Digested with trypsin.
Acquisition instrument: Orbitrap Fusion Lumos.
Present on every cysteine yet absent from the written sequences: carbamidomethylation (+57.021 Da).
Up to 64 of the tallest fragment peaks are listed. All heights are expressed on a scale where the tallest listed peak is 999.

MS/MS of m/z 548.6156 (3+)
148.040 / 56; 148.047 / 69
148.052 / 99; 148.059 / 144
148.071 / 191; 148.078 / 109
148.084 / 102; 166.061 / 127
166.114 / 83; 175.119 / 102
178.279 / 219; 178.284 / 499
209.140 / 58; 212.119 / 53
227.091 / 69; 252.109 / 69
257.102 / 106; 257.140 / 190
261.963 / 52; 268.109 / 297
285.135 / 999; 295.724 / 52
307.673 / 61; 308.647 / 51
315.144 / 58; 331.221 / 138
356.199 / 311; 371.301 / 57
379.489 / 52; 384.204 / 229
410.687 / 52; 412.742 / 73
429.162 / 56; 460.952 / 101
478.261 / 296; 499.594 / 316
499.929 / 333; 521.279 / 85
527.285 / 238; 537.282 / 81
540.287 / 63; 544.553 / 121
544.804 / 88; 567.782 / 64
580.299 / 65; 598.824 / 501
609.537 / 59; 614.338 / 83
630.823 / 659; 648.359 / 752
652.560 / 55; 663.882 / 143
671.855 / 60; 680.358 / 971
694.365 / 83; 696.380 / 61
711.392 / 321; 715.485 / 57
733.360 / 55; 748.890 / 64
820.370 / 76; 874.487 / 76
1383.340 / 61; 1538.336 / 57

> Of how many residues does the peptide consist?
Residues: 14.

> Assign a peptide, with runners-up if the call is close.
FHVTSM[Oxidation]TLPPGERR (0.99)

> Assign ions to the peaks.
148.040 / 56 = ?; 148.047 / 69 = ?
148.052 / 99 = ?; 148.059 / 144 = ?
148.071 / 191 = ?; 148.078 / 109 = ?
148.084 / 102 = ?; 166.061 / 127 = ?
166.114 / 83 = y2^2+; 175.119 / 102 = y1
178.279 / 219 = ?; 178.284 / 499 = ?
209.140 / 58 = ?; 212.119 / 53 = ?
227.091 / 69 = ?; 252.109 / 69 = ?
257.102 / 106 = ?; 257.140 / 190 = a2
261.963 / 52 = ?; 268.109 / 297 = ?
285.135 / 999 = b2; 295.724 / 52 = ?
307.673 / 61 = y5^2+; 308.647 / 51 = ?
315.144 / 58 = ?; 331.221 / 138 = y2
356.199 / 311 = y6^2+; 371.301 / 57 = ?
379.489 / 52 = ?; 384.204 / 229 = b3
410.687 / 52 = b7^2+; 412.742 / 73 = y7^2+
429.162 / 56 = ?; 460.952 / 101 = ?
478.261 / 296 = ?; 499.594 / 316 = y13^3+
499.929 / 333 = y13^3+ M+1; 521.279 / 85 = ?
527.285 / 238 = prec-CH4SO^3+; 537.282 / 81 = int. PPGER
540.287 / 63 = ?; 544.553 / 121 = ?
544.804 / 88 = ?; 567.782 / 64 = ?
580.299 / 65 = y10^2+; 598.824 / 501 = y11-CH4SO^2+
609.537 / 59 = ?; 614.338 / 83 = y5
630.823 / 659 = y11^2+; 648.359 / 752 = y12-CH4SO^2+
652.560 / 55 = ?; 663.882 / 143 = ?
671.855 / 60 = ?; 680.358 / 971 = y12^2+
694.365 / 83 = y6-NH3; 696.380 / 61 = ?
711.392 / 321 = y6; 715.485 / 57 = ?
733.360 / 55 = ?; 748.890 / 64 = y13^2+
820.370 / 76 = b7; 874.487 / 76 = ?
1383.340 / 61 = ?; 1538.336 / 57 = ?